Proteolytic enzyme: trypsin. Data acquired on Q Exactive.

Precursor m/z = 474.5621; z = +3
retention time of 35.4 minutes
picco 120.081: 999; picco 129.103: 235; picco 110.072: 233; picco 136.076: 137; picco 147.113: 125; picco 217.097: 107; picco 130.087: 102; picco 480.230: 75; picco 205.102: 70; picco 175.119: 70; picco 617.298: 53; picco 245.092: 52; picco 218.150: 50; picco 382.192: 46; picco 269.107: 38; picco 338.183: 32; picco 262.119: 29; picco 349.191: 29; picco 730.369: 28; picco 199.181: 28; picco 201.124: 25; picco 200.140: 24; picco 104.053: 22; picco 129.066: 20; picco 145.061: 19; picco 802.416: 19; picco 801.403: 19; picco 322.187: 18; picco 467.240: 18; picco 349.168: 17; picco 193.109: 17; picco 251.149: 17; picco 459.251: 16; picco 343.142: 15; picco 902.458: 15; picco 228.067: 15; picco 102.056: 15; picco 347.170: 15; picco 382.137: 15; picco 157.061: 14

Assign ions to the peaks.
y1 +K 147.113 | y2 +A 218.150 | y3 +M 349.191 | y4 +M 480.230 | y5 +H 617.298 | y6 +L 730.369 | y7 +A 801.403 | y8 +T 902.458 | b2 +FN 262.119 | y1-H2O 129.103 | y1-NH3 130.087 | y2-H2O 200.140 | y2-NH3 201.124 | b2-NH3 245.092 | internal SG 145.061 | internal LH 251.149 | internal HM 269.107 | internal ALH 322.187 | internal LHM 382.192 | immonium M 104.053 | immonium H 110.072 | immonium F 120.081

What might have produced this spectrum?
FNSGNTALHMMAK
Reliability: 0.99
Alternatives: none

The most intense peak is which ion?
You are looking at immonium F at m/z 120.081, which corresponds to the immonium ion of phenylalanine.